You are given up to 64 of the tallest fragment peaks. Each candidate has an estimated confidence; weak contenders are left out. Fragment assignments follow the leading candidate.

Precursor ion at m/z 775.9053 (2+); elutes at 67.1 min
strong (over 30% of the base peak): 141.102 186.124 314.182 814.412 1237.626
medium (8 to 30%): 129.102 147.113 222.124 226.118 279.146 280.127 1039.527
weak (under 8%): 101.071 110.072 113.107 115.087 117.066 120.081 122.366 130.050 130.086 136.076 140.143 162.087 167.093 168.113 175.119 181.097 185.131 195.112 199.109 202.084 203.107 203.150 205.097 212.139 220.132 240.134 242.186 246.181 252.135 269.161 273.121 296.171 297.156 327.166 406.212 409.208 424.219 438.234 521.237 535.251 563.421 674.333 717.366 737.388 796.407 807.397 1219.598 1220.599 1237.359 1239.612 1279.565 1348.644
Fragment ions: 147.113 y1 +K, 246.181 y2 +V, 406.212 y3 +C(cam), 521.237 y4 +D, 717.366 y6 +PV, 814.412 y7 +P, 1039.527 y9 +PQ, 1237.626 y11 +PT, 186.124 b1 +(cam)-K, 314.182 b2 +Q, 737.388 b6, 129.102 y1-H2O, 130.086 y1-NH3, 796.407 y7-H2O, 1220.599 y11-NH3, 296.171 b2-H2O, 297.156 b2-NH3, 181.097 PT-H2O internal, 195.112 PP internal, 199.109 PT internal, 226.118 QP internal, 327.166 QPT internal, 409.208 PPVD internal, 424.219 QPTP internal, 101.071 immonium Q
ID: (cam)-KQPTPQPPVDC(cam)VK (prob. 0.80); alternatively K(cam)QPTPQPPVDC(cam)VK (prob. 0.10)
Neutral mass: 1549.796 Da

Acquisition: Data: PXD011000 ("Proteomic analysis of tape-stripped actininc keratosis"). This sample is of Homo sapiens origin. Recorded for this sample: material: skin stratum corneum (tape strip); clinical group: normal skin. Cleavage enzyme: trypsin. Spectra from Q Exactive, fragmentation method HCD.